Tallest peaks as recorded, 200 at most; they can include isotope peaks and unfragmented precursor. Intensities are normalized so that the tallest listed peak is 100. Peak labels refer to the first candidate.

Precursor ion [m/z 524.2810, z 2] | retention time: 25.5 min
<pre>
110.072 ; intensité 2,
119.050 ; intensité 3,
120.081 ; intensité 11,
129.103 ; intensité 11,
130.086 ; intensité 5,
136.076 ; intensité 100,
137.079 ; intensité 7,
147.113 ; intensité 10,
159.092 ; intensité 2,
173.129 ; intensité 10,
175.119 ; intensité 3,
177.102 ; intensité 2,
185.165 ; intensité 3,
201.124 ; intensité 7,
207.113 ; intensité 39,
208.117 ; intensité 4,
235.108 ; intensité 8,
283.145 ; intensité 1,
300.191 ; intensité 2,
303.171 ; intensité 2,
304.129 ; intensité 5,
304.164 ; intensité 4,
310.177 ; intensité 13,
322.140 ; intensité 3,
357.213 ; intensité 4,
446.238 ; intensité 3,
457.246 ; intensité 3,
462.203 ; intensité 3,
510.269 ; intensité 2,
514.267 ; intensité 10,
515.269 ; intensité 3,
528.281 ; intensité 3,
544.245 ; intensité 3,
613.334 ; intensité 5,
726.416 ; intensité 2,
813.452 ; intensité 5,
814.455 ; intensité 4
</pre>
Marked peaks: y1 +K = 147.113, y2 +Y = 310.177, y3 +F = 457.246, y4 +G = 514.267, y5 +V = 613.334, y6 +L = 726.416, y7 +S = 813.452, b2 +AY = 235.108, b3 +S = 322.140, y1-H2O = 129.103, y1-NH3 = 130.086, b3-H2O = 304.129, a2 = 207.113, internal-SL-CO = 173.129, internal-SL = 201.124, internal-SLV = 300.191, internal-VGF = 304.164, internal-SLVG = 357.213, imm(F) = 120.081, imm(Y) = 136.076, imm(Y) isotope = 137.079, a2 isotope = 208.117, y4 isotope = 515.269, y7 isotope = 814.455
Peptide: AYSLVGFYK
Certainty: 0.50
Close rivals: AYSIVGFYK, probability 0.50
I/L variants: identical fragment masses.

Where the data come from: enzyme=trypsin. For these measurements the instrument was Q Exactive.